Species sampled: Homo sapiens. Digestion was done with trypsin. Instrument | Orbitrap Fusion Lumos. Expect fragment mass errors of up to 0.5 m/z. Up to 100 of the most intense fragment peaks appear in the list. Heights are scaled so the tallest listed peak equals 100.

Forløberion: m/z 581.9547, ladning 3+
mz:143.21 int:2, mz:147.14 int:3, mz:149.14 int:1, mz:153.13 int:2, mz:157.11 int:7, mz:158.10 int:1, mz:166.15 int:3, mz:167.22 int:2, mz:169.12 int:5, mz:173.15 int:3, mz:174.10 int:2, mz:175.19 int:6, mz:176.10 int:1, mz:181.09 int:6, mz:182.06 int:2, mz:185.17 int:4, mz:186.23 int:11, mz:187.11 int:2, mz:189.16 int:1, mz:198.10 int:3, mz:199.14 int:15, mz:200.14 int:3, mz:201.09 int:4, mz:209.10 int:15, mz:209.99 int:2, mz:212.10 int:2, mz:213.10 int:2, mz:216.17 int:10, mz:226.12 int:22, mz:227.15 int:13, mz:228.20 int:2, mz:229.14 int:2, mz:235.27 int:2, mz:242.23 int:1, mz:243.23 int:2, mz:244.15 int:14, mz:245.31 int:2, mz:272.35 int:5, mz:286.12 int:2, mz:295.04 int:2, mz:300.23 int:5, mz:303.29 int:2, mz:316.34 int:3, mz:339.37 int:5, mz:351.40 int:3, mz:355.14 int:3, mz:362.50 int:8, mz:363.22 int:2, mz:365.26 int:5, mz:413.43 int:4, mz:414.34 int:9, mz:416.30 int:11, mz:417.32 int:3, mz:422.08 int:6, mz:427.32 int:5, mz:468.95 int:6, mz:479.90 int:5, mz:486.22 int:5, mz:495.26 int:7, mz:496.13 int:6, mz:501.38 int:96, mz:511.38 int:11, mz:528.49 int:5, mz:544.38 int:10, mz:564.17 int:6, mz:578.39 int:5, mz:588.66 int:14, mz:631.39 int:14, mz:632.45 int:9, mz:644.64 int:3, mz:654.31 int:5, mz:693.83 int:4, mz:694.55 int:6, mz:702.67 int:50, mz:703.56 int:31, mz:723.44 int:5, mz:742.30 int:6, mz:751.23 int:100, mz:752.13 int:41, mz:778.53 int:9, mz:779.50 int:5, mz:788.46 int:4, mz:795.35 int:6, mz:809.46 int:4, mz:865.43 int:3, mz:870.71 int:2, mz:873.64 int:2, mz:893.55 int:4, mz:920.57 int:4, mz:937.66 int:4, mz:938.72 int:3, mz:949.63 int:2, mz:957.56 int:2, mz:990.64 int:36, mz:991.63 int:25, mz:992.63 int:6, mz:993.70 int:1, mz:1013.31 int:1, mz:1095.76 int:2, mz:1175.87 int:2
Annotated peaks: y_1 +R 175.19; y_2 +Q 303.29; y_3 +L 416.30; y_4 +Q 544.38; y_5 +S 631.39; y_6 +F 778.53; y_7 +D 893.55; y_8 +P 990.64; y_9^2 +K[Carbamidomethyl] 588.66; y_11^2 +PM 702.67; y_12^2 +P 751.23; y_12^3 501.38; b_2 +EN 244.15; b_2-H2O 226.12; a_2 216.17; y_6 isotope 779.50; y_8 isotope 991.63
Interpretation: ENPPMK[Carbamidomethyl]PDFSQLQR
Posterior probability: 85%
PTMs: carbamidomethylation on K6 | Molecular formula: C75H118N22O24S | Monoisotopic mass: 1742.8410 Da | Matched intensity: 51% | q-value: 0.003 | From protein: Histone chaperone ASF1B (ASF1B, Q9NVP2) | Residues: 124-137 | Residues whose order the peaks leave open: E1-N2, P4-M5